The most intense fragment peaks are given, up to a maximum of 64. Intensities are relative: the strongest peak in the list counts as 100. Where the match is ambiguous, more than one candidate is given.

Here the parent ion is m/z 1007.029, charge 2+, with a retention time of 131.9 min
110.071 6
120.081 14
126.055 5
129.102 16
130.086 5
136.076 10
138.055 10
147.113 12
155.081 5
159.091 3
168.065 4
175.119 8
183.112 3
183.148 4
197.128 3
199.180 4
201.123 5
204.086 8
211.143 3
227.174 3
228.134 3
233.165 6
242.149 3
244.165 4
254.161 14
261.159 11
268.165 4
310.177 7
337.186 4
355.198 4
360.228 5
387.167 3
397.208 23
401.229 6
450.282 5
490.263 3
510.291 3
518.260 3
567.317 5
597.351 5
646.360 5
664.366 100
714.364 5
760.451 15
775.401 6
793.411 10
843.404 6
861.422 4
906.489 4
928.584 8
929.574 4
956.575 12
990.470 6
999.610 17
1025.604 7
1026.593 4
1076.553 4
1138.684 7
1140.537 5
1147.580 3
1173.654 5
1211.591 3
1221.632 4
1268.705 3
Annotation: 147.113 -> y1, 310.177 -> y2, 397.208 -> y3, 510.291 -> y4, 567.317 -> y5, 664.366 -> y6, 793.411 -> y7, 906.489 -> y8, 261.159 -> b2, 360.228 -> b3, 760.451 -> b6, 956.575 -> b8, 129.102 -> y1-H2O, 130.086 -> y1-NH3, 646.360 -> y6-H2O, 775.401 -> y7-H2O, 233.165 -> a2, 155.081 -> internal-PG, 183.112 -> internal-IS-H2O, 197.128 -> internal-PV, 201.123 -> internal-IS, 254.161 -> internal-PR, 268.165 -> internal-PGI, 355.198 -> internal-PGIS, 401.229 -> internal-FPR, 450.282 -> internal-PRPV, 518.260 -> internal-PGISY, 714.364 -> internal-PRPVC[Trioxidation]L, 120.081 -> immonium F, 136.076 -> immonium Y
Best match: FLVFPRPVC[Trioxidation]LEPGISYK (fairly high, 90%)
Modified residues: trioxidation on C9; Calculated mass: 2012.0441 Da; Explained intensity: 66%; Cleavages seen: 12 of 16; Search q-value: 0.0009; Observed mass: 2012.043 Da; Order taken from the database: F1-L2, F4-R6, P7-V8

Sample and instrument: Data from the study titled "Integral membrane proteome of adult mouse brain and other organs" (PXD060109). organism=Mus musculus. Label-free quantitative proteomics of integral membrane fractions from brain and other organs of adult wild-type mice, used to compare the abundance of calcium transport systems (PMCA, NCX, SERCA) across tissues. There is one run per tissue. The sample: genotype: wild type; material: lung; extract: integral membrane fraction (carbonate-extracted); time: adult. Digestion of the proteins employed trypsin.